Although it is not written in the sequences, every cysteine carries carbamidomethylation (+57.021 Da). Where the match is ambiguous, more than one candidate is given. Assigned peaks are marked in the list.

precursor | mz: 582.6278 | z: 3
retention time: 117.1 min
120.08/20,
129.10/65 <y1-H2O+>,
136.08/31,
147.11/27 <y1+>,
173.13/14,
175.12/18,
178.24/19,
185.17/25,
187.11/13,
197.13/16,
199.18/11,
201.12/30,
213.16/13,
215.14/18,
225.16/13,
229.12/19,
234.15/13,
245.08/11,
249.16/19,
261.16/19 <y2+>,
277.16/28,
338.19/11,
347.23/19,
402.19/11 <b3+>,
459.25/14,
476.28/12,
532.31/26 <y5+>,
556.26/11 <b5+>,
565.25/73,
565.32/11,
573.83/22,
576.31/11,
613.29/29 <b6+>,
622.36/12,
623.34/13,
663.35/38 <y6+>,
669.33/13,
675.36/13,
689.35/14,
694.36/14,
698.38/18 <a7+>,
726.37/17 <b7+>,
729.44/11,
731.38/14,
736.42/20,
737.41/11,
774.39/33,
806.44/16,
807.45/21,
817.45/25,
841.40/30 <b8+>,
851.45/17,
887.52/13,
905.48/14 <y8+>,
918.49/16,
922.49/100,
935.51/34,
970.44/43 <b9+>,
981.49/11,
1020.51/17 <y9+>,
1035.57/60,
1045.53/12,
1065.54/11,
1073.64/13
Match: MRNPGGIDEIMSAINK, 0.99
Modifications: none | Calculated mass: 1744.8600 Da | Error: +0.9 ppm | Intensity explained: 26% | Cleavages seen: 10 of 15 | Species: Caenorhabditis elegans | Order taken from the database: M1-N3, P4-G5, S12-I14

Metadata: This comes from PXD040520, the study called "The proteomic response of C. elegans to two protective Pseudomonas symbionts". Sample source (organism): Caenorhabditis elegans. The sample: material: whole body; genotype: wild type; treatment: Pseudomonas lurida MYb11; time: 12 h post L4 (young adult); medium: peptone-free medium plates. Proteins were digested with trypsin. Tandem mass spectra were obtained on Orbitrap Fusion Lumos by means of HCD fragmentation.